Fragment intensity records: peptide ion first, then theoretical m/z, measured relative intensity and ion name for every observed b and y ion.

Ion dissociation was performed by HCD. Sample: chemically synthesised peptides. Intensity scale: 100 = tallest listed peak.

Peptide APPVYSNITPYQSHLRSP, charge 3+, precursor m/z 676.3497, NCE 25
169.0972(34)(b2) 266.1499(6)(b3) 359.2037(3)(y3)
365.2183(7)(b4) 528.2817(5)(b5) 542.7803(10)(y9++)
593.3042(6)(y10++) 609.3467(2)(y5) 615.3137(2)(b6)
649.8462(2)(y11++) 696.3787(4)(y6) 706.8677(4)(y12++)
729.3566(1)(b7) 750.3837(11)(y13++) 824.4373(2)(y7)
831.9153(19)(y14++) 842.4407(2)(b8) 881.4496(6)(y15++)
929.9760(100)(y16++) 943.4883(2)(b9) 1084.5535(13)(y9)
1185.6011(5)(y10)

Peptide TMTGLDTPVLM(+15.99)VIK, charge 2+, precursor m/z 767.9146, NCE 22
147.1128(11)(y1) 233.0954(34)(b2) 260.1969(7)(y2)
334.1431(23)(b3) 359.2653(8)(y3) 391.1646(10)(b4)
504.2487(27)(b5) 506.3007(9)(y4) 572.8359(2)(y10++)
601.3467(1)(y11++) 619.2756(23)(b6) 619.3848(9)(y5)
651.8705(100)(y12++) 717.3907(5)(y13++) 718.4532(2)(y6)
720.3232(26)(b7) 815.5059(81)(y7) 916.5536(38)(y8)
1029.5286(2)(b10) 1031.5806(86)(y9) 1144.6646(13)(y10)
1176.5640(4)(b11) 1201.6860(33)(y11) 1275.6323(3)(b12)
1302.7338(35)(y12) 1388.7164(4)(b13)

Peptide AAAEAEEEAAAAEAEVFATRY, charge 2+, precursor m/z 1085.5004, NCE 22
338.1823(6)(y2) 343.1612(3)(b4) 414.1983(4)(b5)
439.2299(8)(y3) 510.2671(15)(y4) 543.2409(6)(b6)
657.3355(23)(y5) 672.2835(8)(b7) 756.4039(8)(y6)
801.3261(14)(b8) 872.3632(20)(b9) 885.4465(9)(y7)
943.4003(24)(b10) 956.4836(14)(y8) 994.9634(6)(b20++)
1014.4374(21)(b11) 1085.5262(100)(y9) 1156.5634(27)(y10)
1214.5172(6)(b13) 1227.6005(23)(y11) 1285.5543(3)(b14)
1298.6376(15)(y12) 1369.6747(10)(y13) 1414.5968(4)(b15)
1498.7173(5)(y14) 1513.6653(4)(b16) 1627.7599(3)(y15)
1660.7336(2)(b17) 1756.8025(2)(y16)